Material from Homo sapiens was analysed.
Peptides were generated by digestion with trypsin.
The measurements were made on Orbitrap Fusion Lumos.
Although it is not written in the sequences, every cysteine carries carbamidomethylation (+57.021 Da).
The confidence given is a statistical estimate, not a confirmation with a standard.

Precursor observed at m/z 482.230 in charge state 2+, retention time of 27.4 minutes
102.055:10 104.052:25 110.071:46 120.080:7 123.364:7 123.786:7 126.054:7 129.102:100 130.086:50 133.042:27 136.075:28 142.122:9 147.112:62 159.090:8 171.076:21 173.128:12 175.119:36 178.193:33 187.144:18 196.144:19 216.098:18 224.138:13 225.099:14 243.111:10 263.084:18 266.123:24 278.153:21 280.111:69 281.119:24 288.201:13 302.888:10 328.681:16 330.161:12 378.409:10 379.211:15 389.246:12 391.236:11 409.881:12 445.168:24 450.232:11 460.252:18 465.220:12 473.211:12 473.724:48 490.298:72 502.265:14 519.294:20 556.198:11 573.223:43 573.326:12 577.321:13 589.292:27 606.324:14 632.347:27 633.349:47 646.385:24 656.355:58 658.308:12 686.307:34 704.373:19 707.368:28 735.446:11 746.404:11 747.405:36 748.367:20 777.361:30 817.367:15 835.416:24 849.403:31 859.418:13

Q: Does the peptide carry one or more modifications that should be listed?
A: No.

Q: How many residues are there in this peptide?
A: It contains 7 residues.

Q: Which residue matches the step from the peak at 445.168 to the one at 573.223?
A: The match is glutamine (Q): gap 128.055, residue mass 128.059.

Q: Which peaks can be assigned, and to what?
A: y1 +K at 147.112; y2 +M at 278.153; y3 +L at 391.236; y4 +Q at 519.294; y5 +H at 656.355; y5++ at 328.681; b3 +CFH at 445.168; b4 +Q at 573.223; b5 +L at 686.307; y1-H2O at 129.102; y1-NH3 at 130.086; y4-NH3 at 502.265; b4-NH3 at 556.198; a1 at 133.042; a2 at 280.111; a5 at 658.308; int HQL at 379.211; imm(M) at 104.052; imm(H) at 110.071; imm(F) at 120.080

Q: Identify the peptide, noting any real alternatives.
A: CFHQLMK
Certainty: confident

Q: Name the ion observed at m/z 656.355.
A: m/z 656.355: y5, the last 5 residues (HQLMK), charge 1+.

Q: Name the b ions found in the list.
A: b3, b4 and b5.

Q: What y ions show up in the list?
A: y1, y2, y3, y4 and y5.